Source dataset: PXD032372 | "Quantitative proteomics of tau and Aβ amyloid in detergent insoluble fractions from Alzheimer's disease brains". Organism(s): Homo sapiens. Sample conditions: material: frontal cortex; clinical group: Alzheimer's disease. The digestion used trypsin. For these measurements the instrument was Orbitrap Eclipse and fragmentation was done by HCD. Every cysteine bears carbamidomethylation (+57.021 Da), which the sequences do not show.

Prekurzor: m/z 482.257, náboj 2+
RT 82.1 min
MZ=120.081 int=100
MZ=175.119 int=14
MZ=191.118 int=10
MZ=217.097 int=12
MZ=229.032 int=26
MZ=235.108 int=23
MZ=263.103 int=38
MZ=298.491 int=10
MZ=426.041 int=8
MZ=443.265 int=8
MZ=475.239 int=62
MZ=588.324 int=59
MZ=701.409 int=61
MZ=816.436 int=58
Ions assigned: 175.119 y1 +R, 475.239 y3 +WN, 588.324 y4 +I, 701.409 y5 +L, 816.436 y6 +D, 263.103 b2 +FD, 235.108 a2, 120.081 imm. F
Best match: FDLIWNR (near certain)
Mods: none
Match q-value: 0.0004
From protein: ATP synthase mitochondrial F1 complex assembly factor 1 (ATPAF1, Q5TC12)
Position in protein: 184-190
Protein's organism: Homo sapiens
Measured neutral mass: 962.499 Da
Stretches of unproven order: W5-N6